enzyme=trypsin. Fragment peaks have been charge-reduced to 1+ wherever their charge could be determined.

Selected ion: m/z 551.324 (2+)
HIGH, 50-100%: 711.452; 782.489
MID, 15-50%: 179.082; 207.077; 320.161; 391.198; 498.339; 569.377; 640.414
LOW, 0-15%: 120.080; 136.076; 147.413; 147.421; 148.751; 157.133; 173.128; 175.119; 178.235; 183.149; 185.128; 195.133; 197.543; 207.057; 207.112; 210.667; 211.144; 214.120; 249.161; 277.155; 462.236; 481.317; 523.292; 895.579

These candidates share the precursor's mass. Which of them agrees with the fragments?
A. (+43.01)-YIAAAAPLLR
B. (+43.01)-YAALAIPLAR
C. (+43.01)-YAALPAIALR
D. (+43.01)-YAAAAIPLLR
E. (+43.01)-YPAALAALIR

Result: A, (+43.01)-YIAAAAPLLR. A count of matched b and y ions gives 11 for A, 6 for B, 5 for C, 4 for D and 3 for E.

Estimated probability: 90%
Fragment assignments:
m/z 136.076: imm. Y
m/z 157.133: IA-CO internal
m/z 175.119: y1
m/z 179.082: a1
m/z 183.149: PL-CO internal
m/z 185.128: IA internal
m/z 207.077: b1
m/z 211.144: PL internal
m/z 214.120: AAA internal
m/z 320.161: b2
m/z 391.198: b3
m/z 462.236: b4
m/z 481.317: y4-NH3
m/z 498.339: y4
m/z 569.377: y5
m/z 640.414: y6
m/z 711.452: y7
m/z 782.489: y8
m/z 895.579: y9